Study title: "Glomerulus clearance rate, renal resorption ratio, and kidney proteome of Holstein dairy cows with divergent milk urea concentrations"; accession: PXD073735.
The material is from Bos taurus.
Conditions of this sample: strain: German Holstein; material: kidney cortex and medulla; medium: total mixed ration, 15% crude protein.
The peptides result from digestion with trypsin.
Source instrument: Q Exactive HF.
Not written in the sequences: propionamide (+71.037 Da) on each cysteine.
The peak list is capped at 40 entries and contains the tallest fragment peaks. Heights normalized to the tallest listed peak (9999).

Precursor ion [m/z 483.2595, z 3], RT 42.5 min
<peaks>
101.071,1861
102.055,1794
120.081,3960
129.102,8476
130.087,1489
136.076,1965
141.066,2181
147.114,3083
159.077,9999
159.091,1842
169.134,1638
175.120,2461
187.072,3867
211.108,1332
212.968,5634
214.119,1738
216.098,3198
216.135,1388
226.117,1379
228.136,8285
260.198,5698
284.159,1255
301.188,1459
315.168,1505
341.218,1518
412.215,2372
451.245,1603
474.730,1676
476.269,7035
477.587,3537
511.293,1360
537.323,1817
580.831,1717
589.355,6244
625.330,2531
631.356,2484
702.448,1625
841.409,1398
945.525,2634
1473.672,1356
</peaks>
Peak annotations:
147.114 → y1 +K
260.198 → y2 +L
476.269 → y4 +SE
589.355 → y5 +I
702.448 → y6 +L
945.525 → y8 +DQ
537.323 → y9^2+ +K
580.831 → y10^2+ +S
631.356 → y11^2+ +T
187.072 → b2 +DA
129.102 → y1-18
130.087 → y1-17
841.409 → b8-18
159.077 → a2
477.587 → precursor-17^3+
216.135 → SK internal
101.071 → imm. Q
102.055 → imm. E
Best match: DATSKDQLISELK (near certain)
Molecular formula: C61H106N16O24
Precursor error: +0.1 ppm
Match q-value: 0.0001
Protein: Golgin A3 (GOLGA3, A0AAA9SFD3)
Protein positions: 847-859
Protein's organism: Bos taurus
Stretches of unproven order: D1-A2, D6-Q7, S10-E11